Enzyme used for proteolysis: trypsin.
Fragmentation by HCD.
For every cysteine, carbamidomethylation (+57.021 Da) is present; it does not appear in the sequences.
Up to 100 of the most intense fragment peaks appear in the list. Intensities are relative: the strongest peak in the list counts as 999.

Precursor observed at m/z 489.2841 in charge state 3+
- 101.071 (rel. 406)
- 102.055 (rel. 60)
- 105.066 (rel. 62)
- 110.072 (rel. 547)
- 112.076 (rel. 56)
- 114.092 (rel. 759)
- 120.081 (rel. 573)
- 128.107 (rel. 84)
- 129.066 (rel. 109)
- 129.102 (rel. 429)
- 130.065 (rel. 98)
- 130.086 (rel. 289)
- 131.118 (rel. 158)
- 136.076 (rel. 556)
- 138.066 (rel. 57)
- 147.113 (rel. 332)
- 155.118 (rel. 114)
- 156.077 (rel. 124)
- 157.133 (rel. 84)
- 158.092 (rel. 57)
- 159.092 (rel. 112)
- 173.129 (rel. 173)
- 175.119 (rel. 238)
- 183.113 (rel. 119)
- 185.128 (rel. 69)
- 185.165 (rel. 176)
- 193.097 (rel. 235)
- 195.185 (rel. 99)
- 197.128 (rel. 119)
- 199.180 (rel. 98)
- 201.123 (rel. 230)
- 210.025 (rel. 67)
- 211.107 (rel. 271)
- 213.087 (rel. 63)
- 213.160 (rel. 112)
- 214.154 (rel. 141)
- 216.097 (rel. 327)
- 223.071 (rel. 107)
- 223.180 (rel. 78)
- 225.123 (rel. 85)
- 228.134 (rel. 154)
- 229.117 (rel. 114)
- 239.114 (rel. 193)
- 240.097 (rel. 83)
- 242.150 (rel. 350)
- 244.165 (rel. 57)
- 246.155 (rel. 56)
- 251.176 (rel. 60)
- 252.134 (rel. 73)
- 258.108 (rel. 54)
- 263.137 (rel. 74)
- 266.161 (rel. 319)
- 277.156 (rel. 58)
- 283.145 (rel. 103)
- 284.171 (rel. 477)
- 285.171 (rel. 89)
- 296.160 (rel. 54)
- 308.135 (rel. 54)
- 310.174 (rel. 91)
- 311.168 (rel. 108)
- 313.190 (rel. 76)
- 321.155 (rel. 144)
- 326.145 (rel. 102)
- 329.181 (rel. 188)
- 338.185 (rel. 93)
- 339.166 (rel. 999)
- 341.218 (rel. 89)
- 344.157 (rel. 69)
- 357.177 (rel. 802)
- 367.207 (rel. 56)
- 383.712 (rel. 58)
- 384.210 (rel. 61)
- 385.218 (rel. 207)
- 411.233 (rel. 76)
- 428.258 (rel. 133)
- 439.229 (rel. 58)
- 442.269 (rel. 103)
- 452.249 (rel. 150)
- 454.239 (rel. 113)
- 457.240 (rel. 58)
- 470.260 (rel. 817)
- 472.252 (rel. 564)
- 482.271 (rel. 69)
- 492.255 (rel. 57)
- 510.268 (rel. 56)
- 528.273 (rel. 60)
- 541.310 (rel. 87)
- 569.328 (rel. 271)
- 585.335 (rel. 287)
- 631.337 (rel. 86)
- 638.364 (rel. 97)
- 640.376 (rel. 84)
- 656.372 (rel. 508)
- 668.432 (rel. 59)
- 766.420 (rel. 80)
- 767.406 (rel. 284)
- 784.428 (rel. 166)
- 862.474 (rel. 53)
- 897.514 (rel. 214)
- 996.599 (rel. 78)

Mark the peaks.
101.071 = imm Q; 110.072 = imm H; 114.092 = a1; 129.102 = y1-H2O; 130.086 = y1-NH3; 147.113 = y1; 157.133 = internal AI-CO; 185.128 = internal AI; 185.165 = internal LV-CO; 201.123 = a2; 211.107 = b2-H2O; 213.160 = internal LV; 214.154 = internal QL-CO; 216.097 = internal SQ; 229.117 = b2; 239.114 = internal TH; 242.150 = internal QL; 266.161 = y2-H2O; 284.171 = y2; 308.135 = internal STH-H2O; 326.145 = internal STH; 329.181 = a3; 339.166 = b3-H2O; 341.218 = internal QLV; 357.177 = b3; 367.207 = y3-H2O; 383.712 = y7-H2O^2; 384.210 = y7-NH3^2; 385.218 = y3; 439.229 = internal ISTH; 442.269 = a4; 452.249 = b4-H2O; 454.239 = y4-H2O; 470.260 = b4; 472.252 = y4; 569.328 = b5; 585.335 = y5; 638.364 = y6-H2O; 656.372 = y6; 766.420 = y7-H2O; 767.406 = y7-NH3; 784.428 = y7; 897.514 = y8

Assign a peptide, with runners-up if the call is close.
1) [Acetyl]-VSQLVLQAISTHK 99%